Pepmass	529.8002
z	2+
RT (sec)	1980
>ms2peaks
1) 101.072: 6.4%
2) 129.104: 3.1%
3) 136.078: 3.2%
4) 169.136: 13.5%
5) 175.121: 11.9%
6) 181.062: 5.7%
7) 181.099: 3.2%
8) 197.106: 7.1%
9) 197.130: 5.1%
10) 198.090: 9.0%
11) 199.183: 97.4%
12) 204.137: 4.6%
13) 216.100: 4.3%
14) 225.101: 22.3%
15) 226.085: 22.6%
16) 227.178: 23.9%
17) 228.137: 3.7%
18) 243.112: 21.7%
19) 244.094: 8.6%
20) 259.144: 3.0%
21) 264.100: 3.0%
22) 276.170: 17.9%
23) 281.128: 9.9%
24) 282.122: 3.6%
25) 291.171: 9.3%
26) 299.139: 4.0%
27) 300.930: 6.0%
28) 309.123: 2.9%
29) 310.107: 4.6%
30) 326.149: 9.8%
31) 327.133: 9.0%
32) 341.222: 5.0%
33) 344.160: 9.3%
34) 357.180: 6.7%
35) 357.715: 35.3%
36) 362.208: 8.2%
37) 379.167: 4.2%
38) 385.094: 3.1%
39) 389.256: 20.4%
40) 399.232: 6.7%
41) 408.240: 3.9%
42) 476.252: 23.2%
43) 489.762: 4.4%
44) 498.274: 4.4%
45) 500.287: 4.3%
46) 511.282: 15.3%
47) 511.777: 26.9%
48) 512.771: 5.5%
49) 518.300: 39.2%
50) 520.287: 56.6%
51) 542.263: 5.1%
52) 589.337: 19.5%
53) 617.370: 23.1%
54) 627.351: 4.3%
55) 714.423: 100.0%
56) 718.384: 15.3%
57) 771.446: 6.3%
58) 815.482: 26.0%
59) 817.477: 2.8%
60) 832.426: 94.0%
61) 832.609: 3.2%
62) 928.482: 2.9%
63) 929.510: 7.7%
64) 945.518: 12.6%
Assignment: IINEINASGK
Reliability: 0.99
Runners-up: nothing close
Modifications: none
Chemical formula: C45H79N13O16
Monoisotopic mass: 1057.5768 Da
Precursor error: +8.6 ppm
Residues whose order the peaks leave open: G9-K10
Interpreted peaks:
* 129.104 = y1-H2O+
* 198.090 = internal-ASG-H2O
* 199.183 = a2+
* 204.137 = y2+
* 216.100 = internal-ASG
* 227.178 = b2+
* 291.171 = y3+
* 341.222 = b3+
* 357.180 = internal-INE
* 362.208 = y4+
* 476.252 = y5+
* 589.337 = y6+
* 718.384 = y7+
* 832.426 = y8+
* 928.482 = y9-NH3+
* 945.518 = y9+
Further peaks fit a co-eluting peptide: QNTPVEITR [z=2] - y1+ 175.121, b2+ 243.112, y2+ 276.170, b3+ 344.160, y3+ 389.256, y4+ 518.300, y5+ 617.370, y6+ 714.423, y8+ 929.510

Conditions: Sample conditions: material: bacterial cells; medium: meat simulation medium; time: exponential growth phase. Proteins were cut into peptides with trypsin. The instrument in this experiment was Q Exactive HF-X; ions were fragmented by HCD.